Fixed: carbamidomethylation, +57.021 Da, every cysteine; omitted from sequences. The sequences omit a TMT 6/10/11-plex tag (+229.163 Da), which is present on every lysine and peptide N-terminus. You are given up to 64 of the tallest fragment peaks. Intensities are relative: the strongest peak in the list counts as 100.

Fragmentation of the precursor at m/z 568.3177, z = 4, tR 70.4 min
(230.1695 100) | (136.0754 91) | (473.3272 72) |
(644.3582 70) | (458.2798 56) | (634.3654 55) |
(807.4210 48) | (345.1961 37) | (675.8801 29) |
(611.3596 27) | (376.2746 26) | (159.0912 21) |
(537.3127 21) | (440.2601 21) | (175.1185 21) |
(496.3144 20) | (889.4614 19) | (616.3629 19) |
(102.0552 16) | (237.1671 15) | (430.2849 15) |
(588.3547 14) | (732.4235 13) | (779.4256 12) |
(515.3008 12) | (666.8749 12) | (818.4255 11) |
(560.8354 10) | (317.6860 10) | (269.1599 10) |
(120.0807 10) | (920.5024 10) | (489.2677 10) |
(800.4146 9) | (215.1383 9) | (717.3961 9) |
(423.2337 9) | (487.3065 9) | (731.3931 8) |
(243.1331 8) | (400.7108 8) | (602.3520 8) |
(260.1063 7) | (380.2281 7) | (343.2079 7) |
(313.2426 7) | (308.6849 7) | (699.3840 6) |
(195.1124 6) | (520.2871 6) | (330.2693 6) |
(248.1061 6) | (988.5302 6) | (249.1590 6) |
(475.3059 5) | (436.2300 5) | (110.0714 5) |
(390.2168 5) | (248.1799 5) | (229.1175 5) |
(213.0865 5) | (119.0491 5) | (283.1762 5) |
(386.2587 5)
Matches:
#1 DLWYLETEKPPPPAR (prob. 0.99)
Elemental formula: C101[13C]8H166N22[15N]2O28
Theoretical neutral mass: 2269.2512 Da
Precursor mass error: -4.2 ppm
Explained intensity: 73%
Bonds covered: 13 of 14
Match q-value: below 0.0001
Protein: Host cell factor 1 (Hcfc1, Q61191)
Measured neutral mass: 2269.242 Da
Peak assignments:
(230.1695 100) = intact tag | (136.0754 91) = immonium Y | (473.3272 72) = ? |
(644.3582 70) = b3 | (458.2798 56) = b2 | (634.3654 55) = y6 |
(807.4210 48) = b4 | (345.1961 37) = b1 | (675.8801 29) = y10^2 |
(611.3596 27) = y9^2 | (376.2746 26) = ? | (159.0912 21) = immonium W |
(537.3127 21) = y5 | (440.2601 21) = y4 | (175.1185 21) = y1 |
(496.3144 20) = y7^2 | (889.4614 19) = ? | (616.3629 19) = a3 |
(102.0552 16) = immonium E | (237.1671 15) = ? | (430.2849 15) = a2 |
(588.3547 14) = internal TEK | (732.4235 13) = y11^2 | (779.4256 12) = a4 |
(515.3008 12) = ? | (666.8749 12) = y10-H2O^2 | (818.4255 11) = ? |
(560.8354 10) = y8^2 | (317.6860 10) = y6^2 | (269.1599 10) = y5^2 |
(120.0807 10) = ? | (920.5024 10) = b5 | (489.2677 10) = ? |
(800.4146 9) = ? | (215.1383 9) = internal LE-CO | (717.3961 9) = internal ETEK |
(423.2337 9) = y4-NH3 | (487.3065 9) = internal EK | (731.3931 8) = ? |
(243.1331 8) = internal LE | (400.7108 8) = ? | (602.3520 8) = y9-H2O^2 |
(260.1063 7) = ? | (380.2281 7) = ? | (343.2079 7) = y3 |
(313.2426 7) = ? | (308.6849 7) = ? | (699.3840 6) = ? |
(195.1124 6) = internal PP | (520.2871 6) = y5-NH3 | (330.2693 6) = ? |
(248.1061 6) = ? | (988.5302 6) = ? | (249.1590 6) = ? |
(475.3059 5) = ? | (436.2300 5) = ? | (110.0714 5) = ? |
(390.2168 5) = ? | (248.1799 5) = ? | (229.1175 5) = ? |
(213.0865 5) = ? | (119.0491 5) = ? | (283.1762 5) = ? |
(386.2587 5) = ?

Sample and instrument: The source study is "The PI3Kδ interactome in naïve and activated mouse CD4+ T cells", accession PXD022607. The sample material stems from Mus musculus. Recorded for this sample: material: CD4+ T cell blasts; extract: streptavidin affinity purification; mixed: p110δ-AviTag vs control pull-down, unstimulated vs TCR-stimulated. Digestion protease: trypsin. Peptides were fragmented with HCD and the spectra were recorded on Q Exactive Plus.